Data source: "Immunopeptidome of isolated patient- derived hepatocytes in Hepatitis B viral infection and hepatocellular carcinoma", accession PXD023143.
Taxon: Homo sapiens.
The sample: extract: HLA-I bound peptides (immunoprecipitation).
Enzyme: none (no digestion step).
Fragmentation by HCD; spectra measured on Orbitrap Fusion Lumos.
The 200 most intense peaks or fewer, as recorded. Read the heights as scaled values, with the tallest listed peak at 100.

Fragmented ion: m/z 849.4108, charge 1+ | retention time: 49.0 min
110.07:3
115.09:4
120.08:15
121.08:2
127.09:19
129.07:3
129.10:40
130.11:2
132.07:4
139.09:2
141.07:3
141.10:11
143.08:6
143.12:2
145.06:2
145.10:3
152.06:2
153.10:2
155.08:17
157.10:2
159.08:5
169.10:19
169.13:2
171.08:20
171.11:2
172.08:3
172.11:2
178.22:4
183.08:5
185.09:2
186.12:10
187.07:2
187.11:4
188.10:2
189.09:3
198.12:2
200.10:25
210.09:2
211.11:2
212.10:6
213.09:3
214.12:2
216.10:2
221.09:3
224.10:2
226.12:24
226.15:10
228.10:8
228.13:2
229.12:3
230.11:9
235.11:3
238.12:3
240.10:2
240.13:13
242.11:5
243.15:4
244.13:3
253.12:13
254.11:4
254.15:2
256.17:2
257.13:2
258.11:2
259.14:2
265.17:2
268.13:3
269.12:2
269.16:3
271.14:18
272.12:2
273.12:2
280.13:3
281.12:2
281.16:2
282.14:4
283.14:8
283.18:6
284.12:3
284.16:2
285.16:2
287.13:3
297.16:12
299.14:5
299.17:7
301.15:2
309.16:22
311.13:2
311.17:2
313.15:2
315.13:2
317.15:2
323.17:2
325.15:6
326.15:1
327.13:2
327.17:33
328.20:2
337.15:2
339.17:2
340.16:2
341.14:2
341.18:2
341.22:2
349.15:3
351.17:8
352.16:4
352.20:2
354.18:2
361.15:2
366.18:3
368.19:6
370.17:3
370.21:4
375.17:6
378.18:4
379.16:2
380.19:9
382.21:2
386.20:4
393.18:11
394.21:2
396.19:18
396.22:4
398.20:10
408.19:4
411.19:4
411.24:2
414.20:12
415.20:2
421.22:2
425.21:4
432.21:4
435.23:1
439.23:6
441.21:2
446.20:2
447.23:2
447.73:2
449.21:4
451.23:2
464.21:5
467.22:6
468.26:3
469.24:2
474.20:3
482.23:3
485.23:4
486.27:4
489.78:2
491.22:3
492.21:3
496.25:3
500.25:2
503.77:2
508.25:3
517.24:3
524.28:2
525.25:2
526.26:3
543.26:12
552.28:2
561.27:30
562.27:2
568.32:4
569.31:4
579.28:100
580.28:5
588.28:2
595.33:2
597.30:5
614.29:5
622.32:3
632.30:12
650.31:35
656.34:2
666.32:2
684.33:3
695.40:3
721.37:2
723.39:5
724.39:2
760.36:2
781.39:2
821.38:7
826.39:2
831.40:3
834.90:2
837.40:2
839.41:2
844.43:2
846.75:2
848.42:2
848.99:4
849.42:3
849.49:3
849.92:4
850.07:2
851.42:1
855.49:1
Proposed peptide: AQAPAGTSF - 0.99
Formula: C37H56N10O13 | Calculated mass: 848.4028 Da | Mass error: +0.8 ppm | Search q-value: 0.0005 | Measured neutral mass: 848.404 Da | Order not shown by the fragments: A1-Q2
Labelled peaks: 253.12 = y2 | 411.19 = y4 | 482.23 = y5 | 579.28 = y6 | 650.31 = y7 | 200.10 = b2 | 271.14 = b3 | 368.19 = b4 | 439.23 = b5 | 496.25 = b6 | 597.30 = b7 | 684.33 = b8 | 235.11 = y2-H2O | 393.18 = y4-H2O | 464.21 = y5-H2O | 561.27 = y6-H2O | 632.30 = y7-H2O | 760.36 = y8-H2O | 351.17 = b4-NH3 | 421.22 = b5-H2O | 666.32 = b8-H2O | 172.11 = a2 | 243.15 = a3 | 411.24 = a5 | 468.26 = a6 | 569.31 = a7 | 656.34 = a8 | 831.40 = precursor-H2O | 212.10 = internal AGT-H2O | 226.12 = internal PAG | 230.11 = internal AGT | 240.13 = internal APA | 297.16 = internal QAP | 317.15 = internal AGTS | 327.17 = internal PAGT | 414.20 = internal PAGTS | 120.08 = immonium F | 121.08 = immonium F isotope | 415.20 = internal PAGTS isotope | 562.27 = y6-H2O isotope | 580.28 = y6 isotope